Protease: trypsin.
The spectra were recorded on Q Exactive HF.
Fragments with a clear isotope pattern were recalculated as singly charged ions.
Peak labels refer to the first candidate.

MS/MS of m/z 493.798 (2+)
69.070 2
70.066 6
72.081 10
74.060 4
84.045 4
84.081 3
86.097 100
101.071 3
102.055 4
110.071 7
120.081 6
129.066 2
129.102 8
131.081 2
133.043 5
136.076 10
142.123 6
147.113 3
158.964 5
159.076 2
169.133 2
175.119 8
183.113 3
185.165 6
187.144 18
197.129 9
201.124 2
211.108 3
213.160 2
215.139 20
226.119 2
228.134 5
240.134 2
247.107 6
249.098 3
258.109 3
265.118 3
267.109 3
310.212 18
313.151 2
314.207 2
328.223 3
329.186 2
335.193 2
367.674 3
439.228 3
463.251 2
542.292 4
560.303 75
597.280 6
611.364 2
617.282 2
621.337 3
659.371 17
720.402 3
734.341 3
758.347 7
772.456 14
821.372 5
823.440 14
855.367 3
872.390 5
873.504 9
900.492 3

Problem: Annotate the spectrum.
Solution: P immonium = 70.066, V immonium = 72.081, T immonium = 74.060, K-NH3 immonium = 84.081, L/I immonium = 86.097, internal GA-CO = 101.071, internal GA = 129.066, y1-H2O = 129.102, internal AS-CO = 131.081, y1 = 147.113, internal AS = 159.076, internal IV-CO = 185.165, a2 = 187.144, b2-H2O = 197.129, internal IV = 213.160, b2 = 215.139, internal PGA = 226.119, b3-H2O = 310.212, internal PGAS = 313.151, internal TIV = 314.207, b3 = 328.223, y3 = 335.193, y5 = 463.251, y6-H2O = 542.292, y6 = 560.303, y7 = 659.371, y8 = 772.456, y9 = 873.504

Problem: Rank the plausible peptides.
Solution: ITIVPGASTK
Certainty: 0.99

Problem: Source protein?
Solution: Putative Copper binding protein, plastocyanin/azurin family (NVIE_014370, A0A060HJH3), residues 33 to 42.

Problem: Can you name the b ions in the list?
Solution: b2 and b3.